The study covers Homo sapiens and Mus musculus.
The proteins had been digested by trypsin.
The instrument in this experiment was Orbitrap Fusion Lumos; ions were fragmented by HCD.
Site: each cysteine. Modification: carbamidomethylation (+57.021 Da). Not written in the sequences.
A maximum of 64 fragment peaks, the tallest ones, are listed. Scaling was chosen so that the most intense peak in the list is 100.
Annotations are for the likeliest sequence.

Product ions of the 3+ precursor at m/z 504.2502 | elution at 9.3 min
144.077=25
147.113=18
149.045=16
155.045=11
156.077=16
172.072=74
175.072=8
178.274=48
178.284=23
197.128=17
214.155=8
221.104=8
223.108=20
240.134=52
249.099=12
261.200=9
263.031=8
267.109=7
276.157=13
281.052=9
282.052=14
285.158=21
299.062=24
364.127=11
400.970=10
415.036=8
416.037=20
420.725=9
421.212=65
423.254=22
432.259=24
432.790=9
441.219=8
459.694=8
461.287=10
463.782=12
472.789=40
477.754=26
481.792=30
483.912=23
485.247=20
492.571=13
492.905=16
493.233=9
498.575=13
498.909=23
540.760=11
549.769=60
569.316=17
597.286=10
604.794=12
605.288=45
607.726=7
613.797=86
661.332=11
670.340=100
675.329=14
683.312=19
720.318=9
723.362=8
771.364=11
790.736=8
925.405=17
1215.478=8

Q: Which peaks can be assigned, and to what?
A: 144.077 a1 | 147.113 y1 | 172.072 b1 | 276.157 y4-H2O^2+ | 285.158 b2 | 420.725 y6^2+ | 485.247 y7^2+ | 498.575 precursor-NH3^3+ | 540.760 y8-H2O^2+ | 549.769 y8^2+ | 569.316 y4 | 604.794 y9-H2O^2+ | 605.288 b9-H2O^2+ | 613.797 y9^2+ | 661.332 y10-H2O^2+ | 670.340 y10^2+ | 925.405 b7-NH3

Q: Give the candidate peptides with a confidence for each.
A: [+43.0058]-QIQEERDERHK
Reliability: 0.90

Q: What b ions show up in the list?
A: b1 and b2.

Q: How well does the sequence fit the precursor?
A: The calculated m/z is 504.2501, so the error is +0.2 ppm.

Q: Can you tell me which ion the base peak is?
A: You are looking at y10^2+ at m/z 670.340, which corresponds to the last 10 residues (IQEERDERHK), charge 2+.